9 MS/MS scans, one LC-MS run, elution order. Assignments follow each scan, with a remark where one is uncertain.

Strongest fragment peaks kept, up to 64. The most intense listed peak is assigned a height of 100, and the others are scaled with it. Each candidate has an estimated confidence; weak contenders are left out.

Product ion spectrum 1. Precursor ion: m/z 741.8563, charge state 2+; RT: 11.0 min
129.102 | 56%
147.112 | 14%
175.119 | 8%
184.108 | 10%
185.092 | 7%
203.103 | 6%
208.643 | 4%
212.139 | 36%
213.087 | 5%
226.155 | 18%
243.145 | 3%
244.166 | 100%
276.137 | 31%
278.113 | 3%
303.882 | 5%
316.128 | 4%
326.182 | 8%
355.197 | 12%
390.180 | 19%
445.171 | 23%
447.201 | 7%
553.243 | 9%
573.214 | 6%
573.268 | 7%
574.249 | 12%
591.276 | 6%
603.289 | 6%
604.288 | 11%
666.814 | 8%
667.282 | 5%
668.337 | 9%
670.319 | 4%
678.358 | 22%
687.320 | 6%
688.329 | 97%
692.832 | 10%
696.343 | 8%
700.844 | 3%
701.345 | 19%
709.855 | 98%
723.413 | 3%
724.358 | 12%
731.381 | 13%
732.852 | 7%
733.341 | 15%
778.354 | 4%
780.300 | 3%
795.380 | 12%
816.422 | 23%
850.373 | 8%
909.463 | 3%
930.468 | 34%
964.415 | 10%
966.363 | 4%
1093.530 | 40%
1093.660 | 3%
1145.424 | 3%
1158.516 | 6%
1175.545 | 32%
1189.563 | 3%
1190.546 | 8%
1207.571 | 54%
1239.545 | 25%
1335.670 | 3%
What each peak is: 129.102 [y1-H2O], 147.112 [y1], 212.139 [b2-CH4SO], 226.155 [y2-H2O], 243.145 [int KN], 244.166 [y2], 276.137 [b2], 278.113 [int NY], 316.128 [int PW(+31.99)], 326.182 [b3-CH4SO], 355.197 [y3-H2O], 390.180 [b3], 445.171 [int PW(+31.99)E], 553.243 [b4], 573.268 [y4-H2O], 574.249 [y4-NH3], 591.276 [y4], 603.289 [b5-CH4SO], 604.288 [y9²⁺], 667.282 [b5], 668.337 [y10²⁺], 670.319 [y5-H2O], 688.329 [y5], 709.855 [p-CH4SO²⁺], 731.381 [b6-CH4SO], 732.852 [p-H2O²⁺], 733.341 [p-NH3²⁺], 778.354 [b6-NH3], 795.380 [b6], 816.422 [y6], 930.468 [y7], 1093.530 [y8], 1175.545 [b9-CH4SO], 1189.563 [y9-H2O], 1190.546 [y9-NH3], 1207.571 [y9], 1239.545 [b9], 1335.670 [y10]
First choice: M(+15.99)KNYNKPW(+31.99)EPK (prob. 90%)
Protein match: ATP synthase F(0) complex subunit 8 (MT-ATP8, P03928)

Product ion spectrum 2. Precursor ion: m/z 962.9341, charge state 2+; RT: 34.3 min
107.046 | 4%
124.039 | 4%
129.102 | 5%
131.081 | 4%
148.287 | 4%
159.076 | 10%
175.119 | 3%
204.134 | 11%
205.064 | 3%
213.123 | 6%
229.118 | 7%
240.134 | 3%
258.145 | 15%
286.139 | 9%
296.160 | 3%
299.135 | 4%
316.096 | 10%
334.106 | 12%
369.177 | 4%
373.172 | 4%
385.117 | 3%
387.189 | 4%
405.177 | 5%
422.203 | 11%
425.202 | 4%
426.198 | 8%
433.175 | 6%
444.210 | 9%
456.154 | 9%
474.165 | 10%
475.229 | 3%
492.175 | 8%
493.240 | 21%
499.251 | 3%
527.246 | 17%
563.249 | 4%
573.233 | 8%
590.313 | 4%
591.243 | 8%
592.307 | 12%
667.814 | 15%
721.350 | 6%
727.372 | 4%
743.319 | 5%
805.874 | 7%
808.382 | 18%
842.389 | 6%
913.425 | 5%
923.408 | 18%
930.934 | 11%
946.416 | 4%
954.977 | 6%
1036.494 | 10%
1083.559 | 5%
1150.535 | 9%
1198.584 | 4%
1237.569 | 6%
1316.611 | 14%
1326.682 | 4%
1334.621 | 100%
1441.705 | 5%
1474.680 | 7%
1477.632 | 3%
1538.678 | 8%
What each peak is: 129.102 [y1-H2O], 131.081 [a2], 159.076 [b2], 204.134 [y2], 205.064 [int GM(+15.99)], 229.118 [int VE], 240.134 [b3-H2O], 258.145 [b3], 286.139 [int VEG], 299.135 [int PSN], 316.096 [int EGM(+15.99)-H2O], 334.106 [int EGM(+15.99)], 369.177 [b4-H2O], 387.189 [b4], 405.177 [y3-NH3], 422.203 [y3], 426.198 [b5-H2O], 433.175 [int VEGM(+15.99)], 444.210 [b5], 475.229 [y4-H2O], 493.240 [y4], 527.246 [b6-CH4SO], 563.249 [a6], 573.233 [b6-H2O], 591.243 [b6], 592.307 [y5], 667.814 [y12²⁺], 721.350 [y6], 808.382 [y7], 923.408 [y8], 930.934 [p-CH4SO²⁺], 1036.494 [y9], 1150.535 [y10], 1237.569 [y11], 1316.611 [y12-H2O], 1334.621 [y12], 1474.680 [y14-CH4SO], 1538.678 [y14]
First choice: SAVEGM(+15.99)PSNLDSEVAW(+31.99)GK (prob. 90%)
Protein match: Dystrophin (DMD, P11532)

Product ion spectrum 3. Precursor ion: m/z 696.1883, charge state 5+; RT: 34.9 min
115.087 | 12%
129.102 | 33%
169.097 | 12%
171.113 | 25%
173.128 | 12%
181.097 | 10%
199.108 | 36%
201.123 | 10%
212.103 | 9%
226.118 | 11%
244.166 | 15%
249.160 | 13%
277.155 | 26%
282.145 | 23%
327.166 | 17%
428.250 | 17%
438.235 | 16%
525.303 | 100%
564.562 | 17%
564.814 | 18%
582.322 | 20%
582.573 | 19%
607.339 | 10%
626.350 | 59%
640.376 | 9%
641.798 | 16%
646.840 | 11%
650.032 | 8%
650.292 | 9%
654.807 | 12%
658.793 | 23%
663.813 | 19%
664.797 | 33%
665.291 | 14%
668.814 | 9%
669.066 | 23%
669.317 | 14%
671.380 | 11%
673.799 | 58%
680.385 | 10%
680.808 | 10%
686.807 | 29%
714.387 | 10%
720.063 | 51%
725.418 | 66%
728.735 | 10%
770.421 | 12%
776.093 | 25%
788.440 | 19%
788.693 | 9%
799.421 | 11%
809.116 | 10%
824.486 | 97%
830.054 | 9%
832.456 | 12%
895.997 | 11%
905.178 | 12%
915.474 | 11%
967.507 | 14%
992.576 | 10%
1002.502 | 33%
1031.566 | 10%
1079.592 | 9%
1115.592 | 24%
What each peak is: 129.102 [y1-H2O], 226.118 [b3], 244.166 [y2], 282.145 [int PPS], 327.166 [b4], 428.250 [y4], 438.235 [int PPAAT], 525.303 [y5], 626.350 [y6], 725.418 [y7], 824.486 [y8], 895.997 [y18²⁺], 992.576 [y10]
First choice: GAPTPPAATPPSLKGGLATPPHKGAPNPAVVTPPSPK at M+1 (prob. 90%)
Protein match: Nascent polypeptide-associated complex subunit alpha, muscle-specific form (NACA, E9PAV3)

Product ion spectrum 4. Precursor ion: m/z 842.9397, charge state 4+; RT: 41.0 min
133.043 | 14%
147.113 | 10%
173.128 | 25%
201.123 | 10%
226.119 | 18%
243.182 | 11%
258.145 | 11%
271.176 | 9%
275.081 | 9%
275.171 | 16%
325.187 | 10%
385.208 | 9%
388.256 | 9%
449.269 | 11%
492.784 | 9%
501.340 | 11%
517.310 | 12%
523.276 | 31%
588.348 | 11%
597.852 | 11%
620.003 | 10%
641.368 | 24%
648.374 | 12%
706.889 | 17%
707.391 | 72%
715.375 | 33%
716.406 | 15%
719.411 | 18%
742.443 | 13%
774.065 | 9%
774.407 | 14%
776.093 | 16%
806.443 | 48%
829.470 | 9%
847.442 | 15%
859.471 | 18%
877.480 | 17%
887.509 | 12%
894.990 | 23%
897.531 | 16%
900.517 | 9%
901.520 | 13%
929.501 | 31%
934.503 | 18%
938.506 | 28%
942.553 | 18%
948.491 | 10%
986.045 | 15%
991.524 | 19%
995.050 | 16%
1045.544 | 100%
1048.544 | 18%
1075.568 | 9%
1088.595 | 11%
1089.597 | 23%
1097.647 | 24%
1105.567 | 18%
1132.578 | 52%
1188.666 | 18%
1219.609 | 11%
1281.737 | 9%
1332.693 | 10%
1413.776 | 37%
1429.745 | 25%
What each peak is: 133.043 [immonium C(cam)], 147.113 [y1], 258.145 [y2-NH3], 275.171 [y2], 388.256 [y3], 501.340 [y4], 648.374 [y5], 719.411 [y6], 742.443 [y7-CH4SO], 774.065 [b22³⁺], 774.407 [b22³⁺ iso1], 806.443 [y7], 829.470 [b8], 859.471 [b16²⁺], 877.480 [y8], 894.990 [b17²⁺], 929.501 [b18-H2O²⁺], 934.503 [y9], 938.506 [b18²⁺], 942.553 [b9], 986.045 [b19-H2O²⁺], 991.524 [y10], 995.050 [b19²⁺], 1048.544 [y11], 1105.567 [y12], 1219.609 [y13]
First choice: IVGHLTHALKQGEYGLASIC(+57.02)NGGGGASAM(+15.99)LIQK at M+1 (prob. 98%)
Protein match: Acetyl-CoA acetyltransferase, mitochondrial (ACAT1, P24752)

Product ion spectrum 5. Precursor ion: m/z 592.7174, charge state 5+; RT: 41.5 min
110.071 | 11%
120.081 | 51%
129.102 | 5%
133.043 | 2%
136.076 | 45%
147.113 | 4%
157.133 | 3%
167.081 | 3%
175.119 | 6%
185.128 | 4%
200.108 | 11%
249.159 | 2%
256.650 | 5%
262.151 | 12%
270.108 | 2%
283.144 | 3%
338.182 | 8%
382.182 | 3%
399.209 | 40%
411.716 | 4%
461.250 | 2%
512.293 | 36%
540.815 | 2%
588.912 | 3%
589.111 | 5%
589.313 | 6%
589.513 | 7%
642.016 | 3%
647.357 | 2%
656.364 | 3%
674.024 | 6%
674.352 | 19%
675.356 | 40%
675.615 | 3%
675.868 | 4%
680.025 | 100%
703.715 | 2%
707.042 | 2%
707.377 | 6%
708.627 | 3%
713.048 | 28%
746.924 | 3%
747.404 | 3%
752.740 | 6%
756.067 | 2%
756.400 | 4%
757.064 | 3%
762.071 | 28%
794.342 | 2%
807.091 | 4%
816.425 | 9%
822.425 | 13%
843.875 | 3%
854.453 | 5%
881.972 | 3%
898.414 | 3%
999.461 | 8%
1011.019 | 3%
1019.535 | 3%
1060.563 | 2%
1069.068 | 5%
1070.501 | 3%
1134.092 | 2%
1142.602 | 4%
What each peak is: 110.071 [immonium H], 120.081 [immonium F], 136.076 [immonium Y], 175.119 [y1], 200.108 [y3²⁺], 256.650 [y4²⁺], 262.151 [y2], 270.108 [int PGD], 338.182 [y5²⁺], 382.182 [y3-NH3], 399.209 [y3], 411.716 [y6²⁺], 461.250 [y7²⁺], 512.293 [y4], 588.912 [p-H2O⁵⁺], 589.111 [p-NH3⁵⁺], 589.313 [p-NH3⁵⁺ iso1], 589.513 [p-NH3⁵⁺ iso2], 675.356 [y5], 680.025 [b18³⁺], 713.048 [b19³⁺], 762.071 [b20³⁺], 816.425 [b21³⁺], 822.425 [y6], 1011.019 [b18-NH3²⁺], 1019.535 [b18²⁺], 1060.563 [b19-NH3²⁺], 1069.068 [b19²⁺], 1134.092 [b20-NH3²⁺], 1142.602 [b20²⁺]
First choice: QMSLLLRRPPGREAYPGDVFYLHSR at M+1 (prob. 90%)
Protein match: ATP synthase F(1) complex subunit alpha, mitochondrial (ATP5F1A, P25705)

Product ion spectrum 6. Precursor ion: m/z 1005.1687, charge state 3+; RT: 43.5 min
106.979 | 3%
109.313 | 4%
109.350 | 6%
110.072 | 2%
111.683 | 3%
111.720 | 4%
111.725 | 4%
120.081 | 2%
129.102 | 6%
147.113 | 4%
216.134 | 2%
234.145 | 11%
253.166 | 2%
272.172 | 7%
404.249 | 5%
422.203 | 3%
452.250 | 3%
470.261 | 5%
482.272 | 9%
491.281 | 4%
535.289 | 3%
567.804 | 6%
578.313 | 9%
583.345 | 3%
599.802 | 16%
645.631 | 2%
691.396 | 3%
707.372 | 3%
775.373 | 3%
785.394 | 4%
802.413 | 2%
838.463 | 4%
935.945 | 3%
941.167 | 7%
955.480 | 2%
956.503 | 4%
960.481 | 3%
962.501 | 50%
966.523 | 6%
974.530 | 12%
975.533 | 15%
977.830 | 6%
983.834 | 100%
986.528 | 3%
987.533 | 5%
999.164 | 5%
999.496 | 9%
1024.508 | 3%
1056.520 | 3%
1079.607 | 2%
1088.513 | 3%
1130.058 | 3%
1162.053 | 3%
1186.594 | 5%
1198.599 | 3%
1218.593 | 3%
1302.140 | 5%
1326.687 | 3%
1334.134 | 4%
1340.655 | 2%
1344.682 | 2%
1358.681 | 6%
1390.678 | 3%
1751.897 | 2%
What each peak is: 120.081 [immonium F], 129.102 [y1-H2O], 147.113 [y1], 216.134 [y2-H2O], 234.145 [y2], 253.166 [b2-NH3], 404.249 [y4], 482.272 [b4], 491.281 [y5], 578.313 [y6], 599.802 [b10²⁺], 691.396 [y7], 785.394 [b14²⁺], 838.463 [y8], 966.523 [y9], 983.834 [p-CH4SO³⁺], 999.164 [p-H2O³⁺], 999.496 [p-NH3³⁺], 1079.607 [y10], 1088.513 [b19²⁺], 1162.053 [b20²⁺], 1198.599 [b10], 1218.593 [b21²⁺], 1334.134 [b24²⁺], 1390.678 [b25²⁺]
First choice: LRPDRVAM(+15.99)QDATAQMAM(+31.99)LQFISSGLSK (prob. 45%); alternatively LRPDRVAM(+15.99)QDATAQM(+31.99)AMLQFISSGLSK (prob. 40%)
Too few site-determining ions to place the modification firmly.
Protein match: Aconitate hydratase, mitochondrial (ACO2, Q99798)

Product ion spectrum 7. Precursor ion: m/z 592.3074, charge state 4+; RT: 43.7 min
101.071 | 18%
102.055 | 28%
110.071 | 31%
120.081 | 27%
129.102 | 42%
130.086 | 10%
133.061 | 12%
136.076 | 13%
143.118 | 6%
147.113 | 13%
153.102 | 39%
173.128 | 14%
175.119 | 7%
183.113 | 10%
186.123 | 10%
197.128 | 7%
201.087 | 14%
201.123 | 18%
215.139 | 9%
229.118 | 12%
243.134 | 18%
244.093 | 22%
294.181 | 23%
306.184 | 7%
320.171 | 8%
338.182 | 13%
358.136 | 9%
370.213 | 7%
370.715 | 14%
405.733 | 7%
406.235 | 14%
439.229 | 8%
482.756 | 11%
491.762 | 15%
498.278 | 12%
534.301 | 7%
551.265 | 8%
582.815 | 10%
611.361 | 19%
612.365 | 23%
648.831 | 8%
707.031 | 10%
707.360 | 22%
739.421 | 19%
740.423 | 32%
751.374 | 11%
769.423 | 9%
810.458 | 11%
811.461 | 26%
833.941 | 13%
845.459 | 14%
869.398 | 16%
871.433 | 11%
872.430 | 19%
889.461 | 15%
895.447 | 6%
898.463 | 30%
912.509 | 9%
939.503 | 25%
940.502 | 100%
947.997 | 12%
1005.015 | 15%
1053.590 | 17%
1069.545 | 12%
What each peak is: 101.071 [immonium Q], 102.055 [immonium E], 120.081 [immonium F], 129.102 [y1-H2O], 130.086 [y1-NH3], 136.076 [immonium Y], 147.113 [y1], 201.123 [a2], 229.118 [b2], 294.181 [y2], 358.136 [int DQN], 648.831 [y11²⁺], 751.374 [y19³⁺], 769.423 [y13²⁺], 833.941 [y14²⁺], 869.398 [y7], 889.461 [y15-H2O²⁺], 898.463 [y15²⁺], 947.997 [y16²⁺], 1005.015 [y17²⁺], 1069.545 [b9]
First choice: IDQNVEELKGRLTPYADEFK at M+1 (prob. 99%)
Protein match: Apolipoprotein A-IV (APOA4, P06727)

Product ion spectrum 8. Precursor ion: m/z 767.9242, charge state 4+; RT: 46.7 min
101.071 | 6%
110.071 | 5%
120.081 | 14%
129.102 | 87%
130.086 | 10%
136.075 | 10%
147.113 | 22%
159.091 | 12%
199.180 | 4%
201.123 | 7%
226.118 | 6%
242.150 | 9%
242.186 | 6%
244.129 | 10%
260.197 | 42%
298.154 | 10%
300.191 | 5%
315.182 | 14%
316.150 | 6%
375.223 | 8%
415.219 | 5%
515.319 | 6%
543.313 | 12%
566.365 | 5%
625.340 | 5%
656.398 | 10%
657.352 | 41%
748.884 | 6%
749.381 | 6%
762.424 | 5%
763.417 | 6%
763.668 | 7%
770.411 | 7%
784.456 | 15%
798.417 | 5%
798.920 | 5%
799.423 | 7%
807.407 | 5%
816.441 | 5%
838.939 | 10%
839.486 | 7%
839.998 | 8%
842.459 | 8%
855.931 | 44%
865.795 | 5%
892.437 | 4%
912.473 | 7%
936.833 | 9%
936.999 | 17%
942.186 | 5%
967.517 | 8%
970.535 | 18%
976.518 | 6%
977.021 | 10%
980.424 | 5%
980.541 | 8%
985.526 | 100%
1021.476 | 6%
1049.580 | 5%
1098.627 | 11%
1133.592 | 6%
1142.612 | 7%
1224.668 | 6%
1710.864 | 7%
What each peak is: 101.071 [immonium Q], 110.071 [immonium H], 120.081 [immonium F], 129.102 [y1-H2O], 130.086 [y1-NH3], 136.075 [immonium Y], 147.113 [y1], 159.091 [immonium W], 201.123 [int SL], 226.118 [b2-H2O], 242.150 [int LQ], 242.186 [y2-H2O], 244.129 [b2], 260.197 [y2], 300.191 [int SLV], 315.182 [int WK], 316.150 [int DSL], 375.223 [y3], 415.219 [int DSLV], 515.319 [a5], 543.313 [b5], 656.398 [b6], 657.352 [y18³⁺], 763.417 [p-NH3⁴⁺], 763.668 [p-NH3⁴⁺ iso1], 770.411 [y14²⁺], 784.456 [b7], 816.441 [b22³⁺], 838.939 [y15²⁺], 842.459 [y22³⁺], 936.833 [b25³⁺], 936.999 [y17²⁺], 942.186 [y25³⁺], 970.535 [b8], 976.518 [y18-H2O²⁺], 977.021 [y18-NH3²⁺], 985.526 [y18²⁺], 1049.580 [y19²⁺], 1098.627 [b9]
First choice: KDSLVLQWKPPVHSGRTPVTGYFVDLK at M+1 (prob. 99%)
Protein match: Myomesin-1 (MYOM1, P52179)

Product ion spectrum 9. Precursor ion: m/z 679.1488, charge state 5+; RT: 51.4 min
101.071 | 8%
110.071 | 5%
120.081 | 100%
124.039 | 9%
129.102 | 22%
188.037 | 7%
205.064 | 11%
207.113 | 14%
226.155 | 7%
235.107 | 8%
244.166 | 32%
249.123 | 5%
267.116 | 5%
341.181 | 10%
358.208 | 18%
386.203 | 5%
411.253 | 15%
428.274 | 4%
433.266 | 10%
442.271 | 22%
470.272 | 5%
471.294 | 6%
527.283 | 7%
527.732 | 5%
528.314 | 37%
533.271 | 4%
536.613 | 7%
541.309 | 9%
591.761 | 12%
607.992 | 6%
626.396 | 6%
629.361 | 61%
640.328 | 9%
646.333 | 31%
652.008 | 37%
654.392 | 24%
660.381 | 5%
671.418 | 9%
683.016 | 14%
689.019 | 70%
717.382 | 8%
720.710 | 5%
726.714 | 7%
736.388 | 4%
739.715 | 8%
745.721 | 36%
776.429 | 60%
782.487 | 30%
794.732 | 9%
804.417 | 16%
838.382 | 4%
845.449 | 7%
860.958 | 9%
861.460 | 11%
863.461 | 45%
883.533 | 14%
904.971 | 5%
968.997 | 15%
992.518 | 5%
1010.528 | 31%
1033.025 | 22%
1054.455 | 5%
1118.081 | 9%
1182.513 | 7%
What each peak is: 101.071 [immonium Q], 110.071 [immonium H], 120.081 [immonium F], 129.102 [y1-H2O], 205.064 [int GM(+15.99)], 207.113 [int FS-CO], 226.155 [y2-H2O], 235.107 [int FS], 244.166 [y2], 249.123 [int FT], 341.181 [y3-NH3], 358.208 [y3], 386.203 [int TGLN], 433.266 [b8-H2O²⁺], 442.271 [b8²⁺], 470.272 [b4], 471.294 [y4], 528.314 [y5], 536.613 [b14³⁺], 541.309 [b5], 607.992 [b16³⁺], 626.396 [a6], 629.361 [y6], 646.333 [b17³⁺], 654.392 [b6], 689.019 [b18³⁺], 726.714 [b19³⁺], 745.721 [b20³⁺], 776.429 [y7], 782.487 [b7], 794.732 [b21³⁺], 804.417 [b14²⁺], 845.449 [y8-H2O], 860.958 [b15²⁺], 861.460 [b15²⁺ iso1], 863.461 [y8], 883.533 [b8], 968.997 [b17²⁺], 992.518 [y9-H2O], 1010.528 [y9], 1033.025 [b18²⁺], 1118.081 [b20²⁺]
First choice: ARLEALKTPGTW(+31.99)NHITDQIGM(+15.99)FSFTGLNPK (prob. 80%)

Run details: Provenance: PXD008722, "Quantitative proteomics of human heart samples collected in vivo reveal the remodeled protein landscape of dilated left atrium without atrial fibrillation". Taxonomy: Homo sapiens. Sample details: material: right atrium biopsy; clinical group: mitral valve regurgitation; fraction: 6. For digestion, trypsin was used. Fragmentation by HCD; spectra measured on Q Exactive.